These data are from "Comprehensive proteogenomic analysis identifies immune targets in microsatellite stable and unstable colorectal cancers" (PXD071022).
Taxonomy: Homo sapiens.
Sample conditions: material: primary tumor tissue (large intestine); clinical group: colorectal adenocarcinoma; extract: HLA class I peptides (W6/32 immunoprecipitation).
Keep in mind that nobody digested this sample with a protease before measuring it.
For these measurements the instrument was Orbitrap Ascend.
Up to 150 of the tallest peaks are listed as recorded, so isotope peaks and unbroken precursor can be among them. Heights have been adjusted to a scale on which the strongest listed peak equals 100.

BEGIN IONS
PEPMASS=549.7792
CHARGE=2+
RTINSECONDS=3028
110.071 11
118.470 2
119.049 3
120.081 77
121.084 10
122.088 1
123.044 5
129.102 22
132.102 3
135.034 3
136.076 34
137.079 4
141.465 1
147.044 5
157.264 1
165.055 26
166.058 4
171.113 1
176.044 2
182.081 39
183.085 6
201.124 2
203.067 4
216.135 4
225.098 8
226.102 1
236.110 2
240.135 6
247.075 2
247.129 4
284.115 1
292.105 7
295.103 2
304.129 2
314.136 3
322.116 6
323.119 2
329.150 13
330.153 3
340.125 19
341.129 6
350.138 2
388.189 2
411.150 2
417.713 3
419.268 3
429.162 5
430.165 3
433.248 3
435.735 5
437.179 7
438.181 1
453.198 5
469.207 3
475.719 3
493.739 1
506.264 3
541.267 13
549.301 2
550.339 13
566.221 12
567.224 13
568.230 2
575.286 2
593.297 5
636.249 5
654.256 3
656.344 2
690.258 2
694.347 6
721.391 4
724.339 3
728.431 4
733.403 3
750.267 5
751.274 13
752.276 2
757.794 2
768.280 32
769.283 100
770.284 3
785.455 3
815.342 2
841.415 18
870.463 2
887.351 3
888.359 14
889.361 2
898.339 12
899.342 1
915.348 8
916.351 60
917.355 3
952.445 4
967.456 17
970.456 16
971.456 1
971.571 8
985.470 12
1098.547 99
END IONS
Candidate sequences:
1. KEFTSKMDL [99%]
PTMs: none
Molecular formula: C48H79N11O16S
Monoisotopic mass: 1097.5427 Da
Error: +1.0 ppm
Bond coverage: 8 of 8
Source protein: Cytoplasmic dynein 1 heavy chain 1 (DYNC1H1, Q14204)
Residues: 3107-3115
Residues the ladder does not order: none
Marked peaks:
Imm-F 120.081
Imm-F iso1 121.084
Imm-F iso2 122.088
y1 132.102
b2-H2O 240.135
y2 247.129
b3-NH3 388.189
b7-H2O²⁺ 417.713
b8-NH3²⁺ 475.719
b4 506.264
precursor-NH3²⁺ 541.267
b5-H2O 575.286
b5 593.297
y6 694.347
b6 721.391
y7 841.415
y8-H2O 952.445
b8 967.456
y8 970.456
y8 iso1 971.456
precursor 1098.547
Apparently also in the isolation window: HSDPESDFY, 2+, precursor 548.72. Ions: y1 182.081, b2 225.098, y2 329.150, b3 340.125, b4 437.179, b5 566.221, b7 768.280, b8 915.348